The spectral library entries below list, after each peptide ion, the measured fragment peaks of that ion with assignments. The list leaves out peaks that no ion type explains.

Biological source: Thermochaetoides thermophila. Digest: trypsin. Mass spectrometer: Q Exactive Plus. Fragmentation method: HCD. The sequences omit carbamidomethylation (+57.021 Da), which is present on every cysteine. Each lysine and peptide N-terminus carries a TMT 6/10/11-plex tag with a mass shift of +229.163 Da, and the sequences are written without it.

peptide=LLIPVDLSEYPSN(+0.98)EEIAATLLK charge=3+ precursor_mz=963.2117
```
'136.075','25' "Imm-Y"
'217.081','6' "int(SE)"
'230.169','19' "tag ion"
'312.154','23' "int(PVD)"
'376.275','38' "y1"
'429.160','11' "int(PSN(+0.98)E)"
'456.335','20' "b2"
'489.359','35' "y2"
'558.204','14' "int(PSN(+0.98)EE)"
'569.422','100' "b3"
'602.443','18' "y3"
'671.286','10' "int(PSN(+0.98)EEI)"
'703.491','27' "y4"
'758.427','24' "y12(2+)"
'765.542','22' "b5"
'774.530','25' "y5"
'845.565','46' "y6"
'880.570','58' "b6"
'958.654','16' "y7"
'993.651','13' "b7"
'1062.678','7' "b8-H2O"
'1063.673','7' "b8-H2O isotope"
'1080.685','11' "b8"
'1087.693','20' "y8"
'1191.719','8' "b9-H2O"
'1209.724','43' "b9"
'1331.755','12' "y10"
'1344.793','8' "a10"
'1372.791','36' "b10"
'1515.843','35' "y12"
```
Confidence: very strong

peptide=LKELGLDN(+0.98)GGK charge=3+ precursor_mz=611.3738
```
'230.170','41' "tag ion"
'376.275','21' "y1"
'415.280','33' "b3(2+)"
'471.822','24' "b4(2+)"
'490.318','95' "y3"
'500.333','31' "b5(2+)"
'556.874','19' "b6(2+)"
'605.341','53' "y4"
'614.388','87' "b7(2+)"
'671.902','100' "b8(2+)"
'720.371','27' "y5"
'745.435','14' "y10(2+)"
'833.457','8' "y6"
'890.478','23' "y7"
'1003.561','9' "y8"
```
Confidence: very strong